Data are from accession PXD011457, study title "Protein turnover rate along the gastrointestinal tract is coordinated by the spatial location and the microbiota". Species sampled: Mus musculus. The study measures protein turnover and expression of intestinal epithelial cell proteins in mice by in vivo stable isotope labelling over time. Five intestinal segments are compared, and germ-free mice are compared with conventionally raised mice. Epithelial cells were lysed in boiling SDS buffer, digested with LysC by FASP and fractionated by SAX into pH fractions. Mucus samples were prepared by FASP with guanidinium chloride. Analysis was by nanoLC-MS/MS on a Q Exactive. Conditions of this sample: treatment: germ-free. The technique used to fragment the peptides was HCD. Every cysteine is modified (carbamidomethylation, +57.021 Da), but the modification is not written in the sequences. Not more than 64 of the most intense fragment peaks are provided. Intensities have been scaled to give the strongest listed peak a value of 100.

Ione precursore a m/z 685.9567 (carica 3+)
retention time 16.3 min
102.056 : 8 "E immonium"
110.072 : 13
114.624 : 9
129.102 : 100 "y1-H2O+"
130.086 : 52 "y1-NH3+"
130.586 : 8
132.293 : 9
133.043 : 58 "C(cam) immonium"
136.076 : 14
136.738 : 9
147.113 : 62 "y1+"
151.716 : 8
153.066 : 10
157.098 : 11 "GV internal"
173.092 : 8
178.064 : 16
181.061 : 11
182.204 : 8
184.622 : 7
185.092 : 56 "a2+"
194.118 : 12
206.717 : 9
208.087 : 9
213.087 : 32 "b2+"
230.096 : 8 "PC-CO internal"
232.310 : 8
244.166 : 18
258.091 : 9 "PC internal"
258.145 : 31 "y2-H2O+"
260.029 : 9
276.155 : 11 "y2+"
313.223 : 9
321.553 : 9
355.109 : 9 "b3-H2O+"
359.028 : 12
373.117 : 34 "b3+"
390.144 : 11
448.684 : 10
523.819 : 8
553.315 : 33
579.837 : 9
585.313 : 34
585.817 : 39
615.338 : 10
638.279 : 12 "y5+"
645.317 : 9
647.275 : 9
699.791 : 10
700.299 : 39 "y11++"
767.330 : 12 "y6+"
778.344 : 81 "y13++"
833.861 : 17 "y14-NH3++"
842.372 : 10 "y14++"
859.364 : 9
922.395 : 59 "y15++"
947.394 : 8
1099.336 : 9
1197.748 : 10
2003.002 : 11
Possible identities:
* DPCQGVTCRSQETCTEK (0.99)
Modifications: only the fixed ones; Formula: C78H130N26O33S3; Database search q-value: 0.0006; From protein: Mucin-2 (Fcgbpl1, E9PVG8); Position in protein: 1222-1238; Taxon: Mus musculus; Neutral mass: 2054.848 Da